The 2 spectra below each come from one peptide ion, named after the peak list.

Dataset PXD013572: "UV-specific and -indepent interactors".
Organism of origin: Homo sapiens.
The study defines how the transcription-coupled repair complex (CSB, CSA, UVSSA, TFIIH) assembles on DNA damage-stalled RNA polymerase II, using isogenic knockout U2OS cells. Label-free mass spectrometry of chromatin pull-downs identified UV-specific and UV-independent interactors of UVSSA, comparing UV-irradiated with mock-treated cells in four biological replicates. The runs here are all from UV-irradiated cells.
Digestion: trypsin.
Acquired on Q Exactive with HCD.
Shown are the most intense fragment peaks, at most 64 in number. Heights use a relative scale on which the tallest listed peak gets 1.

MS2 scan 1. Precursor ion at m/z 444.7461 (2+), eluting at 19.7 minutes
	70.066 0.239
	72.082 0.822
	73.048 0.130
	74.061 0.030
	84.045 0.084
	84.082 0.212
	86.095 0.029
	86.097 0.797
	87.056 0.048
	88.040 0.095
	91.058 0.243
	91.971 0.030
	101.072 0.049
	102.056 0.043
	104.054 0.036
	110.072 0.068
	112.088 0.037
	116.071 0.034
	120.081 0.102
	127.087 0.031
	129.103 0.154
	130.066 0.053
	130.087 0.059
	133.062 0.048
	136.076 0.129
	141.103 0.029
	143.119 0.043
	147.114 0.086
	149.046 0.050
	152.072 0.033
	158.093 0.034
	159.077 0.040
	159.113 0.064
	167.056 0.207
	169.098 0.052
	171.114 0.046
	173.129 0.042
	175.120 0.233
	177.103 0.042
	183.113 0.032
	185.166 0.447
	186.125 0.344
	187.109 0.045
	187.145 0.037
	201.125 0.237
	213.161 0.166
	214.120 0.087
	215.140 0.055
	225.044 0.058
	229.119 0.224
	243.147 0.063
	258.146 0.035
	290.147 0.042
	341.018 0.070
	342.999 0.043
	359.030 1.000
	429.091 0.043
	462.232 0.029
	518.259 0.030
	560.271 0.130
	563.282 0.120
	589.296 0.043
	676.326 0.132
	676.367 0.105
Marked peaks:
* 175.120 = y_1
* 290.147 = y_2
* 518.259 = y_4
* 589.296 = y_5
* 676.326 = y_6
* 213.161 = b_2
* 158.093 = y_1-NH3
* 185.166 = a_2
* 258.146 = int. SAV
* 72.082 = immonium V
* 84.045 = immonium E-H2O
* 86.097 = immonium L/I
* 88.040 = immonium D
* 102.056 = immonium E
* 112.088 = immonium R-NH3
Proposed sequence: VLSAVEDR
Est. probability: 0.98
Precursor mass error: +7.2 ppm
Intensity explained: 37%
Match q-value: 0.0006
Source protein: E3 ubiquitin-protein ligase TRIM47 (TRIM47, Q96LD4)
Order not fixed by the main ion series: V1-L2, V5-E6

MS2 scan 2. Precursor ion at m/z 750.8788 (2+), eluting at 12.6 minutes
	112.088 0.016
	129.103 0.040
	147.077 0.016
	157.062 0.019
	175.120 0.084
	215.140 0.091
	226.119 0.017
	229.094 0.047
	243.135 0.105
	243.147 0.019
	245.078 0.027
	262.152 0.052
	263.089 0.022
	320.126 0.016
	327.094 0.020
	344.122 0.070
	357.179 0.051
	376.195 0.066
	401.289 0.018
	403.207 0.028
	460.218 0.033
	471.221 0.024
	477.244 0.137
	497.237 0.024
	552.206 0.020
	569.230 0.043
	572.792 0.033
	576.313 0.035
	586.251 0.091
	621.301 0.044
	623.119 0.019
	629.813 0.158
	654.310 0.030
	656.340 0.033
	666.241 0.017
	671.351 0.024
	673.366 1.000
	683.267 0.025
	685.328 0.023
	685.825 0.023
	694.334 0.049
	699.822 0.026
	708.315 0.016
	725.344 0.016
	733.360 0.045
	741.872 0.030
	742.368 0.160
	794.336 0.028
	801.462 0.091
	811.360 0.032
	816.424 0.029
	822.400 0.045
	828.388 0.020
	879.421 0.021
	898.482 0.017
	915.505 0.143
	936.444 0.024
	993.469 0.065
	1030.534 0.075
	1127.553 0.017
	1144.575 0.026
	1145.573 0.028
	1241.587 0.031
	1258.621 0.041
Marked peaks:
* 175.120 = y_1
* 262.152 = y_2
* 376.195 = y_3
* 477.244 = y_4
* 576.313 = y_5
* 673.366 = y_6
* 801.462 = y_7
* 915.505 = y_8
* 1030.534 = y_9
* 1144.575 = y_10
* 572.792 = y_10++
* 1258.621 = y_11
* 629.813 = y_11++
* 694.334 = y_12++
* 243.135 = b_2
* 357.179 = b_3
* 471.221 = b_4
* 586.251 = b_5
* 828.388 = b_7
* 460.218 = y_4-NH3
* 656.340 = y_6-NH3
* 898.482 = y_8-NH3
* 1127.553 = y_10-NH3
* 1241.587 = y_11-NH3
* 621.301 = y_11-NH3++
* 685.328 = y_12-H2O++
* 685.825 = y_12-NH3++
* 683.267 = b_6-NH3
* 811.360 = b_7-NH3
* 215.140 = a_2
* 741.872 = precursor-H2O++
* 742.368 = precursor-NH3++
* 229.094 = int. NN
* 243.147 = int. NK
* 344.122 = int. NND
* 112.088 = immonium R-NH3
* 1145.573 = y_10 M+1
Proposed sequence: LENNDNKPVTNSR
Est. probability: 0.99
Precursor mass error: +6.8 ppm
Intensity explained: 81%
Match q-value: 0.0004
Order not fixed by the main ion series: none